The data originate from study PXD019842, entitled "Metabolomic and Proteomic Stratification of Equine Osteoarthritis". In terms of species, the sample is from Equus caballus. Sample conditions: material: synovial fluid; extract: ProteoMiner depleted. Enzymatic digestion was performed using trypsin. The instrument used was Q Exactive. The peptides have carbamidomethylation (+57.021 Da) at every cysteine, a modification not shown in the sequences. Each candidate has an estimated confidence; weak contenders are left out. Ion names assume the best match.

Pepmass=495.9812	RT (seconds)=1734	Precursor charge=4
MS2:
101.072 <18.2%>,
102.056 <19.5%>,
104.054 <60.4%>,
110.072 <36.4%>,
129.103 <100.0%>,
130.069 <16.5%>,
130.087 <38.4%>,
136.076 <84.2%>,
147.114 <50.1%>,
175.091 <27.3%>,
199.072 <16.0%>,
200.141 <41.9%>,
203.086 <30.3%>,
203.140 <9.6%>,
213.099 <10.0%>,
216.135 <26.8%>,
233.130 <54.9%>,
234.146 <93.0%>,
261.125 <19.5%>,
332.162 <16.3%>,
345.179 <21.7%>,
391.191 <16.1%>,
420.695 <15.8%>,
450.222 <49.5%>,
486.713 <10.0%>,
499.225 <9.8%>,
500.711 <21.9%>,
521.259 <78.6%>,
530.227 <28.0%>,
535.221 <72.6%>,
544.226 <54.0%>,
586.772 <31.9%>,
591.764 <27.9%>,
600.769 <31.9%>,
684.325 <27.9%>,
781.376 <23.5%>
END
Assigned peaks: 101.072: immonium Q, 102.056: immonium E, 104.054: immonium M, 110.072: immonium H, 129.103: y1-H2O, 130.087: y1-NH3, 136.076: immonium Y, 147.114: y1, 175.091: a2, 203.086: b2, 216.135: y2-H2O, 233.130: internal PY-CO, 234.146: y2, 261.125: internal PY, 332.162: internal PYA, 345.179: y3-H2O, 391.191: y7^2, 420.695: b7^2, 450.222: y4, 500.711: b8^2, 521.259: y5, 535.221: b9-H2O^2, 544.226: b9^2, 591.764: b10-H2O^2, 600.769: b10^2, 684.325: y6, 781.376: y7
Proposed peptide: MATQHRDCSLPYASESK
Probability: 99%
Competing matches: none in contention
Formula: C81H129N25O29S2
Monoisotopic mass: 1979.8829 Da
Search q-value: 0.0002
From protein: Fibulin-1 (FBLN1, A0A3Q2GXX5)
Protein's organism: Equus caballus
Measured neutral mass: 1979.896 Da
Stretches of unproven order: M1-A2, T3-D7, S14-E15